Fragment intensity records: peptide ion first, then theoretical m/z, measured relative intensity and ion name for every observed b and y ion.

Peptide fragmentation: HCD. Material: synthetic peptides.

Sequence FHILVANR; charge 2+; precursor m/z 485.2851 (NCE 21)
285.1346 94 b2
360.1990 12 y3
398.2187 44 b3
411.7509 38 y7++
459.2674 19 y4
511.3027 12 b4
572.3515 56 y5
685.4355 100 y6

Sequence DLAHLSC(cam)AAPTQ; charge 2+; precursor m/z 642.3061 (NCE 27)
147.0764 29 y1
248.1241 11 y2
345.1768 93 y3
416.2140 8 y4
434.7027 3 b8++
437.2143 6 b4
470.2213 4 b9++
518.7477 3 b10++
550.2984 11 b5
569.2715 2 b11++
637.3304 6 b6
797.3610 4 b7
868.3982 22 b8
939.4353 100 b9
1036.4880 1 b10
1137.5358 7 b11

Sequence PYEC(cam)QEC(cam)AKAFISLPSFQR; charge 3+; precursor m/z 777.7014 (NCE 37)
175.1190 40 y1
261.1234 39 b2
390.1660 26 b3
537.2780 7 y4
550.1966 7 b4
634.3307 100 y5
678.2552 4 b5
747.4148 21 y6
807.2978 6 b6
834.4468 76 y7
947.5309 42 y8
967.3284 5 b7
1094.5994 49 y9
1165.6365 46 y10
1293.7313 16 y11
1364.7686 6 y12

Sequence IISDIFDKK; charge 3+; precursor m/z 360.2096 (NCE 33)
147.1128 60 y1
227.1754 19 b2
275.2078 100 y2
325.6972 3 y5++
390.2347 43 y3
426.7267 6 y7++
429.2344 5 b4
483.2687 3 y8++
537.3031 79 y4
650.3872 36 y5
765.4141 26 y6
852.4462 50 y7

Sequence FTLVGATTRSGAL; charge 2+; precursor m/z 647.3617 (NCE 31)
132.1019 3 y1
203.1390 2 y2
249.1234 23 b2
362.2074 11 b3
461.2758 4 b4
466.7616 2 y10++
503.2936 2 y5
604.3413 6 y6
705.3890 15 y7
776.4261 15 y8
833.4476 100 y9
932.5160 36 y10
947.5309 2 b9
1045.6000 10 y11
1146.6477 2 y12

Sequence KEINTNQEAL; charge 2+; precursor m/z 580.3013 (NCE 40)
132.1019 100 y1
203.1390 51 y2
258.1448 15 b2
293.6634 3 b5++
332.1816 2 y3
350.6848 21 b6++
371.2289 53 b3
414.7141 15 b7++
479.2354 3 b8++
485.2718 28 b4
586.3195 29 b5
700.3624 34 b6
828.4210 34 b7
957.4636 12 b8
1028.5007 3 b9

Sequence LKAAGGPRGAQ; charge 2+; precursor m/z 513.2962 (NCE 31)
147.0764 3 y1
242.1863 24 b2
313.2234 8 b3
384.2605 3 b4
440.2616 2 b10++
456.7541 30 y10++
528.2889 3 y5
585.3104 6 y6
642.3318 24 y7
713.3689 32 y8
784.4060 100 y9
879.5159 1 b10

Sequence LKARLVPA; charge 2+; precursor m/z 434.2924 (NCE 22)
187.1077 87 y2
242.1863 5 b2
286.1761 2 y3
341.2421 13 b6++
377.7503 9 y7++
389.7685 17 b7++
555.3613 1 y5
582.4086 2 b5
626.3984 27 y6
681.4770 100 b6
754.4934 3 y7

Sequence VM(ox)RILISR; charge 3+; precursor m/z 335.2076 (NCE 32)
175.1190 100 y1
202.1097 8 b3++
262.1510 60 y2
375.2350 98 y3
379.2558 35 y6++
403.2122 30 b3
452.7735 52 y7++
488.3191 60 y4
516.2963 15 b4
601.4032 35 y5
629.3803 8 b5

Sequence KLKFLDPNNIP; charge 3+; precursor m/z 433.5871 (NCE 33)
116.0706 100 y1
229.1547 3 y2
242.1863 4 b2
370.2813 4 b3
373.2340 4 b6++
421.7604 4 b7++
478.7818 11 b8++
535.8033 9 b9++
630.4337 6 b5
745.4607 21 b6
956.5564 11 b8
1070.5994 6 b9

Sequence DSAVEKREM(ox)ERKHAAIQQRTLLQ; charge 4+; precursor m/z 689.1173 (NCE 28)
147.0764 62 y1
203.0663 5 b2
260.1605 14 y2
274.1034 4 b3
373.1718 2 b4
443.7589 3 y7++
500.3009 2 y8++
561.9459 6 b14+++
585.6249 12 b15+++
623.3196 24 b16+++
630.3933 4 y5
666.0058 13 b17+++
708.6920 5 b18+++
751.4183 6 y18+++
758.4519 12 y6
760.7257 4 b19+++
794.4325 16 y19+++
806.8967 2 b13++
827.4553 11 y20+++
832.1030 48 b21+++
842.4152 1 b14++
851.1343 15 y21+++
869.7977 100 b22+++
877.9338 6 b15++
880.1450 1 y22+++
886.5105 14 y7
934.4758 3 b16++
999.5945 4 y8

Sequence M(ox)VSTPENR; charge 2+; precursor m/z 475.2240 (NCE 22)
175.1190 3 y1
247.1111 47 b2
258.1323 5 y4++
289.1619 4 y2
334.1431 10 b3
435.1908 6 b4
515.2573 36 y4
616.3049 19 y5
703.3369 100 y6
802.4053 6 y7